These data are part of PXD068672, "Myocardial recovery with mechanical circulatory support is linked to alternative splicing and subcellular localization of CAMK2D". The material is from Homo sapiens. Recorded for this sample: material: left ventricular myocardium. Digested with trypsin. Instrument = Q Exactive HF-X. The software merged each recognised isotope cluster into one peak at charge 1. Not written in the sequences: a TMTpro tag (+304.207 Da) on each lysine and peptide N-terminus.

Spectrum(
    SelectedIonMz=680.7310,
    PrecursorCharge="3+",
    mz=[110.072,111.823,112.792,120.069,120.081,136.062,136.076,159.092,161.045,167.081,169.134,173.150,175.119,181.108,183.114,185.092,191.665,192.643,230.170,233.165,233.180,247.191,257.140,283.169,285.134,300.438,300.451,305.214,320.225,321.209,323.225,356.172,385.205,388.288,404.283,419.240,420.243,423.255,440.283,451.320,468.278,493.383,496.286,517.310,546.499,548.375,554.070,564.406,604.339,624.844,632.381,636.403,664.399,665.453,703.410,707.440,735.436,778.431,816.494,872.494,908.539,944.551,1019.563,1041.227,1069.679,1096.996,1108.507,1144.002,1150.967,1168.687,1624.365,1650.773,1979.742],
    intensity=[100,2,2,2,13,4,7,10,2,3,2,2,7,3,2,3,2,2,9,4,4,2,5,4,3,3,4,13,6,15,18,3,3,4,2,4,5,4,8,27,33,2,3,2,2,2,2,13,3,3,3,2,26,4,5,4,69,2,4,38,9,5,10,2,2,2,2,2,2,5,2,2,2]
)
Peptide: YPVAHFIDQTLK
Reliability: 99%
Chemical formula: C84[13C]14H152N18[15N]4O24 | Monoisotopic mass: 2039.1701 Da | Explained intensity: 67% | Bonds covered: 9 of 11 | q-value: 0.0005 | Taxon: Homo sapiens | Measured neutral mass: 2039.171 Da | Order taken from the database: P2-V3, D8-Q9
Fragment assignments: y1 +K at 451.320; y2 +L at 564.406; y3 +T at 665.453; y5 +DQ at 908.539; y7 +FI at 1168.687; b1 +Y at 468.278; b3 +PV at 664.399; b4 +A at 735.436; b5 +H at 872.494; b6 +F at 1019.563; a1 at 440.283; a3 at 636.403; a4 at 707.440; HF-CO internal at 257.140; HF internal at 285.134; AHF internal at 356.172; imm(H) at 110.072; imm(F) at 120.081; imm(Y) at 136.076; cleaved tag at 305.214